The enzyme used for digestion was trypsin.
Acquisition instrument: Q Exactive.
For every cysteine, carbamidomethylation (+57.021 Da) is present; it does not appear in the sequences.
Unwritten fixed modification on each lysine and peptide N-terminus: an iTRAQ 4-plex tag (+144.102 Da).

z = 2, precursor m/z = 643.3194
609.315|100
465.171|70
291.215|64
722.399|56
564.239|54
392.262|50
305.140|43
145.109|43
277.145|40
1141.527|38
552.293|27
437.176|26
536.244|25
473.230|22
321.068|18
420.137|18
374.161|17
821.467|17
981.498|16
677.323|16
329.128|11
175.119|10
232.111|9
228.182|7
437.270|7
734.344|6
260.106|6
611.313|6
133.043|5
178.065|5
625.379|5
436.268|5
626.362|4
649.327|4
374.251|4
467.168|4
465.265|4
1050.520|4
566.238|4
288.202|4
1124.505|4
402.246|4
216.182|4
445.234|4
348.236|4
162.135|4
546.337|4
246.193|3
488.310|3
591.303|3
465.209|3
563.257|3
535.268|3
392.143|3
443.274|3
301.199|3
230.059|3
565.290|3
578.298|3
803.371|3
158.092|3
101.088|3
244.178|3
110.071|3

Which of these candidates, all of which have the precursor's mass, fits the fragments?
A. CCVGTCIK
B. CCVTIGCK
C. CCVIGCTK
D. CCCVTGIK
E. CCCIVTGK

Answer: C
Matched b and y ions: 7 for A, 7 for B, 12 for C, 5 for D and 6 for E.

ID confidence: 0.99
Fragment annotation: 291.22 -> y1+; 392.26 -> y2+; 552.29 -> y3+; 609.32 -> y4+; 722.40 -> y5+; 821.47 -> y6+; 981.50 -> y7+; 305.14 -> b1+; 465.17 -> b2+; 564.24 -> b3+; 677.32 -> b4+; 734.34 -> b5+; 374.25 -> y2-H2O+; 535.27 -> y3-NH3+; 591.30 -> y4-H2O+; 277.15 -> a1+; 437.18 -> a2+; 536.24 -> a3+; 649.33 -> a4+; 232.11 -> int(CV-CO); 260.11 -> int(CV); 133.04 -> immonium C(cam); 145.11 -> intact tag